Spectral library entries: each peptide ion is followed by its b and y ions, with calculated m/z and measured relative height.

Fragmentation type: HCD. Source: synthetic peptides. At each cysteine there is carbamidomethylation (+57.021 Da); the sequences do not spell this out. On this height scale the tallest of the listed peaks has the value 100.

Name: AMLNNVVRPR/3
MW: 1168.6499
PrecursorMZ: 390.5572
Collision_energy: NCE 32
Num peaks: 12
175.119 13 y1
203.085 7 b2
272.172 10 y2
313.708 2 y5²⁺
370.730 5 y6²⁺
427.751 37 y7²⁺
484.293 100 y8²⁺
527.341 6 y4
549.814 18 y9²⁺
626.410 3 y5
740.453 4 y6
854.495 3 y7

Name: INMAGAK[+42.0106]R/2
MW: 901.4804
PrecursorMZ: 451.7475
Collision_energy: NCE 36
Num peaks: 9
175.119 38 y1
228.134 77 b2
345.224 7 y2
359.175 2 b3
416.262 9 y3
473.283 98 y4
544.320 100 y5
675.361 94 y6
789.404 57 y7

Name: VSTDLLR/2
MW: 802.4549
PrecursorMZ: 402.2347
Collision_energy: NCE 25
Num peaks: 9
175.119 6 y1
187.108 25 b2
288.203 5 y2
309.184 3 y5²⁺
352.701 1 y6²⁺
401.287 19 y3
516.314 23 y4
617.362 85 y5
704.394 100 y6

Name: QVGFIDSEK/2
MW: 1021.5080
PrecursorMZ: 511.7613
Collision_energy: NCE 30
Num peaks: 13
147.113 18 y1
228.134 10 b2
276.155 5 y2
285.156 2 b3
363.187 29 y3
369.687 4 y6²⁺
398.198 2 y7²⁺
478.214 49 y4
591.298 74 y5
738.367 10 y6
795.388 100 y7
876.410 2 b8
894.457 8 y8